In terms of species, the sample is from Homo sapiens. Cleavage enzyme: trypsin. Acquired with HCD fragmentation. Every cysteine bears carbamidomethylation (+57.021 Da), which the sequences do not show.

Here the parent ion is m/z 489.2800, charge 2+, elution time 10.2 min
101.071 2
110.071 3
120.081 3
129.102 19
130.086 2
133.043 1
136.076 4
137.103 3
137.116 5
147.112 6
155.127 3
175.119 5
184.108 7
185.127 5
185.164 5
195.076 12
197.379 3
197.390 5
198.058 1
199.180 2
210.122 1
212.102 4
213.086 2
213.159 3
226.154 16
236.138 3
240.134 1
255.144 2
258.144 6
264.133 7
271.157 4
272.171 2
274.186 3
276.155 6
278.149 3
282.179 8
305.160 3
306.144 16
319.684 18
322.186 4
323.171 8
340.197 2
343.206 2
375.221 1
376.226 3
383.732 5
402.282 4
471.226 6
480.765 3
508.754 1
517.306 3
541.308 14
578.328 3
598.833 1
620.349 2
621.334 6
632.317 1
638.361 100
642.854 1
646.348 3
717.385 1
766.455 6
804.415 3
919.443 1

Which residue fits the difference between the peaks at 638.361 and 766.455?
They sit 128.094 apart, and that matches lysine (K) (residue mass 128.095).

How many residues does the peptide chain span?
9 residues long.

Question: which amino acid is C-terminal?
R, arginine.

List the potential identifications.
NPKPPTAPR
Estimated confidence: confident

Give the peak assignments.
y1 = 175.119, a2 = 184.108, b2-17 = 195.076, b4-18^2 = 210.122, b2 = 212.102, internal PK = 226.154, y2-17 = 255.144, y5^2 = 271.157, y2 = 272.171, y6^2 = 319.684, b3-18 = 322.186, b3-17 = 323.171, b3 = 340.197, y3 = 343.206, y7-17^2 = 375.221, y7^2 = 383.732, precursor-17^2 = 480.765, y5 = 541.308, y6-18 = 620.349, y6-17 = 621.334, y6 = 638.361, y7 = 766.455

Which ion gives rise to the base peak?
The signal at m/z 638.361 is annotated y6: the last 6 residues (PPTAPR), charge 1+.

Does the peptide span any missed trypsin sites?
None present.